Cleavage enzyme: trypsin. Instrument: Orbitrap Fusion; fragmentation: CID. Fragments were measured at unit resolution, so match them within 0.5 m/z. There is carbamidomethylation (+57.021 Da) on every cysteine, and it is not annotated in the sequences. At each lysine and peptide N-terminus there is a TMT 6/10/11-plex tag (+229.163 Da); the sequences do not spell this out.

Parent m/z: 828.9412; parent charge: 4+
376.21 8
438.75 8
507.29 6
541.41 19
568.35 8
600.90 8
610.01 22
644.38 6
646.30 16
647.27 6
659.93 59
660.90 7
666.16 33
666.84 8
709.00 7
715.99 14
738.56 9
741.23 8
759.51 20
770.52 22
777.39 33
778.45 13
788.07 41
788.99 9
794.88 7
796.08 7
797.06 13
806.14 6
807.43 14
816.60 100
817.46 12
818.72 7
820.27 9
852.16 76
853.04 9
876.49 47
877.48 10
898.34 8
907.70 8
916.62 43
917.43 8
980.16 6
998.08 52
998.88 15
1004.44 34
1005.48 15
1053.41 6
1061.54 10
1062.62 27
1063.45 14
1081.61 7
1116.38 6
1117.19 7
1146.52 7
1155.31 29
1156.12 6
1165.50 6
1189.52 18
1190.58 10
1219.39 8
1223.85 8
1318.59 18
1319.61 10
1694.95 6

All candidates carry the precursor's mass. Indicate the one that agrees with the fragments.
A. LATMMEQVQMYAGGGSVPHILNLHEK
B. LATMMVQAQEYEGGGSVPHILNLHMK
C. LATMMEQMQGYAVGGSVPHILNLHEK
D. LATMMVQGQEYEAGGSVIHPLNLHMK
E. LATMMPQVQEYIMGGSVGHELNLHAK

D, sequence LATMMVQGQEYEAGGSVIHPLNLHMK.

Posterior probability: 0.99
Peak annotations:
mz,ion
376.21,y1
507.29,y2
644.38,y3
1081.61,y7
541.41,y7^2
610.01,y8^2
666.84,y9^2
715.99,y10^2
759.51,y11^2
788.07,y12^2
816.60,y13^2
852.16,y14^2
568.35,y14^3
916.62,y15^2
998.08,y16^2
1062.62,y17^2
1155.31,y19^2
770.52,y19^3
1219.39,y20^2
646.30,b4
777.39,b5
876.49,b6
438.75,b6^2
1004.44,b7
1061.54,b8
1189.52,b9
1318.59,b10
898.34,b15^2
1116.38,b19^2
1165.50,b20^2
1053.41,y17-H2O^2
659.93,b10^2 or y16-H2O^3
647.27,b4 M+1
778.45,b5 M+1
877.48,b6 M+1
1005.48,b7 M+1
1190.58,b9 M+1
1319.61,b10 M+1